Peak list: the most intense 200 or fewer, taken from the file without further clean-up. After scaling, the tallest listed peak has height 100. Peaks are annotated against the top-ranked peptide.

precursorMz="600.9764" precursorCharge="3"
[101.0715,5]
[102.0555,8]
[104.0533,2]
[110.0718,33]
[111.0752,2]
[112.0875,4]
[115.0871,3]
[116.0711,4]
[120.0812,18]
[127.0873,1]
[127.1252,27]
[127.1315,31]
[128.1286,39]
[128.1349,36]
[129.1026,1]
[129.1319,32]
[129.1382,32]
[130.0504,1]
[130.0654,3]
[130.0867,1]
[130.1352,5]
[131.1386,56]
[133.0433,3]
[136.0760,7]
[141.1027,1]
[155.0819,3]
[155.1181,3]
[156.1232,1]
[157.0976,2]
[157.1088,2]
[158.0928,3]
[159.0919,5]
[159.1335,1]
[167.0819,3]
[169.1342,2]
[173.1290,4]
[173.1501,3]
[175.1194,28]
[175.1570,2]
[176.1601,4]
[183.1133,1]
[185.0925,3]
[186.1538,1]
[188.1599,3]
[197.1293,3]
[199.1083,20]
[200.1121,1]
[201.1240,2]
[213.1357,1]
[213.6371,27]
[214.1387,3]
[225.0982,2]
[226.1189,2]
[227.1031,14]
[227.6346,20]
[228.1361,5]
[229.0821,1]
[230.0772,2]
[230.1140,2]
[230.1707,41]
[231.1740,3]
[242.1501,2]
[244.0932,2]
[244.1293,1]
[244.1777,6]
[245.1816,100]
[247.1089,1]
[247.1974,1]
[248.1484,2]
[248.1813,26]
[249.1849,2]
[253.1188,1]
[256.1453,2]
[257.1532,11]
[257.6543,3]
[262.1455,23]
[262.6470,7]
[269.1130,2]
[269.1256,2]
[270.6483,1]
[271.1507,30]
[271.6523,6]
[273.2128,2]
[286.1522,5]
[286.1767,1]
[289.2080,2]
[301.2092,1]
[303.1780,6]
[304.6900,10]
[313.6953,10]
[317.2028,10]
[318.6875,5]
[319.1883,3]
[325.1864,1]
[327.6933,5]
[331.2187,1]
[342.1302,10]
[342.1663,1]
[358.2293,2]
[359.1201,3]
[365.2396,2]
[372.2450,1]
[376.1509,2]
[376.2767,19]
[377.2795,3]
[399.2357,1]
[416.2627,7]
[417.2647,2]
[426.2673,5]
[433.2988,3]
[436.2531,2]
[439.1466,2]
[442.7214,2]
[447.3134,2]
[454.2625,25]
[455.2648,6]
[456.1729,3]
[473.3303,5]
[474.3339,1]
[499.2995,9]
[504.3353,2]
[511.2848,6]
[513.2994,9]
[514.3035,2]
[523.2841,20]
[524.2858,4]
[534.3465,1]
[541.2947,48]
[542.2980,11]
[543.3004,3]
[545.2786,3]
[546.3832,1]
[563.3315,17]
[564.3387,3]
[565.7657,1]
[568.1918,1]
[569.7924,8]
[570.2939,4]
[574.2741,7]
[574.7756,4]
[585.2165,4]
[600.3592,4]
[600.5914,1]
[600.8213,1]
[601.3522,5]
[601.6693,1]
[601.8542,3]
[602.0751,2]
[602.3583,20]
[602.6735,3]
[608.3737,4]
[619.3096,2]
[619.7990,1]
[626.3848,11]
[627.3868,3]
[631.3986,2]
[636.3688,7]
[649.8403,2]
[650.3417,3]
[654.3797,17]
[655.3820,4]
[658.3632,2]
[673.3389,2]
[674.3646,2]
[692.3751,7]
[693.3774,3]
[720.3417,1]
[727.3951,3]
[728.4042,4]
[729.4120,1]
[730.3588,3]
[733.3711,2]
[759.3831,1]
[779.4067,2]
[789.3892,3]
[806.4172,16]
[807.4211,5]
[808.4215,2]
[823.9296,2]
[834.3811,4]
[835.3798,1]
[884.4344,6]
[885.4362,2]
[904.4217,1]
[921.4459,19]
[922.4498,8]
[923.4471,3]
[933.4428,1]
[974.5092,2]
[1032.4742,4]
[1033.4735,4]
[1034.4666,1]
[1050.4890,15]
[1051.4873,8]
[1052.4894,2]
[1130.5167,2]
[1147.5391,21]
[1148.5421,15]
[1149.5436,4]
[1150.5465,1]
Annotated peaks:
* 175.12 = y1 +R
* 303.18 = y2 +Q
* 416.26 = y3 +L
* 563.33 = y4 +F
* 692.38 = y5 +E
* 806.42 = y6 +N
* 921.45 = y7 +D
* 1050.49 = y8 +E
* 1147.54 = y9 +P
* 574.27 = y9^2
* 317.20 = b1 +[+229.1629]-S
* 454.26 = b2 +H
* 227.63 = b2^2
* 541.29 = b3 +S
* 271.15 = b3^2
* 654.38 = b4 +L
* 327.69 = b4^2
* 619.80 = b9^2
* 157.11 = y1-H2O
* 158.09 = y1-NH3
* 286.15 = y2-NH3
* 399.24 = y3-NH3
* 674.36 = y5-H2O
* 789.39 = y6-NH3
* 904.42 = y7-NH3
* 1032.47 = y8-H2O
* 1130.52 = y9-NH3
* 565.77 = y9-NH3^2
* 436.25 = b2-H2O
* 523.28 = b3-H2O
* 262.15 = b3-H2O^2
* 636.37 = b4-H2O
* 318.69 = b4-H2O^2
* 289.21 = a1
* 426.27 = a2
* 513.30 = a3
* 626.38 = a4
* 173.13 = int. SL-CO
* 183.11 = int. SL-H2O
* 199.11 = int. PE-CO
* 201.12 = int. SL
* 225.10 = int. HS
* 227.10 = int. PE
* 230.08 = int. DN
* 242.15 = int. LQ
* 244.09 = int. NE
* 342.13 = int. PED
* 359.12 = int. EDN
* 456.17 = int. PEDN
* 585.22 = int. PEDNE
* 101.07 = Q immonium
* 102.06 = E immonium
* 110.07 = H immonium
* 112.09 = R-NH3 immonium
* 120.08 = F immonium
* 230.17 = intact tag
* 127.13 = reporter
* 127.13 = reporter
* 128.13 = reporter
* 128.13 = reporter
* 129.13 = reporter
* 129.14 = reporter
* 130.14 = reporter
* 131.14 = reporter
* 111.08 = H immonium isotope
* 200.11 = int. PE-CO isotope
* 228.14 = b2^2 isotope
* 231.17 = intact tag isotope
* 262.65 = b3-H2O^2 isotope
* 271.65 = b3^2 isotope
* 319.19 = b4-H2O^2 isotope
* 417.26 = y3 isotope
* 455.26 = b2 isotope
* 514.30 = a3 isotope
* 524.29 = b3-H2O isotope
* 542.30 = b3 isotope
* 543.30 = b3 2nd isotope
* 564.34 = y4 isotope
* 574.78 = y9^2 isotope
* 627.39 = a4 isotope
* 655.38 = b4 isotope
* 693.38 = y5 isotope
* 807.42 = y6 isotope
* 808.42 = y6 2nd isotope
* 922.45 = y7 isotope
* 923.45 = y7 2nd isotope
* 1033.47 = y8-H2O isotope
* 1051.49 = y8 isotope
* 1052.49 = y8 2nd isotope
* 1148.54 = y9 isotope
* 1149.54 = y9 2nd isotope
* 1150.55 = y9 3rd isotope
First choice: [+229.1629]-SHSLPEDNEFLQR, probability 99%
Modified residues: a TMT 6/10/11-plex tag on the N-terminus; Calculated mass: 1799.9005 Da; Backbone bonds with an ion: 12 of 12; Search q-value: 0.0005; Organism: Oreochromis niloticus; Order taken from the database: none

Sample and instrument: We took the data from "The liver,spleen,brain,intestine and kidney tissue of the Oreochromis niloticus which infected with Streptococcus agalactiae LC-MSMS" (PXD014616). Sample origin: Oreochromis niloticus niloticus. Conditions of this sample: fraction: 5. Protein digestion was performed with trypsin. Precursors were fragmented using HCD; instrument: Q Exactive.